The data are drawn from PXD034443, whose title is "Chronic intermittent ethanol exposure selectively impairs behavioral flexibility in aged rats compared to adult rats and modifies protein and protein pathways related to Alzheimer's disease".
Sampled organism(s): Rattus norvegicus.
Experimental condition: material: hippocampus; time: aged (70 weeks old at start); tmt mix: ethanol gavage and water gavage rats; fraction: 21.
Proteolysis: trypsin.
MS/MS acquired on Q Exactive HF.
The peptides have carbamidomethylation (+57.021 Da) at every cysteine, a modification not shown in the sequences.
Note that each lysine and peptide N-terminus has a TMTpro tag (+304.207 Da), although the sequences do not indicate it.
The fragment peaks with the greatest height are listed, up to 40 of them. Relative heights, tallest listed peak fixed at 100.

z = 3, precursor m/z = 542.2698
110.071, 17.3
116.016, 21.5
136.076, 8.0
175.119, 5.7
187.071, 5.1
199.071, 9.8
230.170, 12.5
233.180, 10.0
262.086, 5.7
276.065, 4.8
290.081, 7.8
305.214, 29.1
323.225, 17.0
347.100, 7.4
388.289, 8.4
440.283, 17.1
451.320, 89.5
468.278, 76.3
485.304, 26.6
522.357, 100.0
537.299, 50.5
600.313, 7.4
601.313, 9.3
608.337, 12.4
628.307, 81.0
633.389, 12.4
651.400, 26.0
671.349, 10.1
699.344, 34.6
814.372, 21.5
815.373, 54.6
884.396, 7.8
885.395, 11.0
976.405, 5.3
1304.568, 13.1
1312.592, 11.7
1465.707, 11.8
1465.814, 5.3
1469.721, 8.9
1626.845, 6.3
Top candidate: YCADCEAK
Estimated probability: 0.99
Modifications: only the fixed ones | Chemical formula: C56[13C]14H111N13[15N]4O22S2 | Precursor mass error: -0.4 ppm | Explained intensity: 62% | Bonds covered: 7 of 7 | Source protein: Small ArfGAP 1 (Smap1, A0ABK0L9X6) | Residues: 134-141
Assignments: 136.076 Y immonium | 187.071 AD internal | 262.086 CE-CO internal | 276.065 DC internal | 290.081 CE internal | 305.214 whole tag | 347.100 CAD internal | 440.283 a1 | 451.320 y1 | 468.278 b1 | 522.357 y2 | 600.313 a2 | 628.307 b2 | 633.389 y3-H2O | 651.400 y3 | 671.349 a3 | 699.344 b3 | 814.372 b4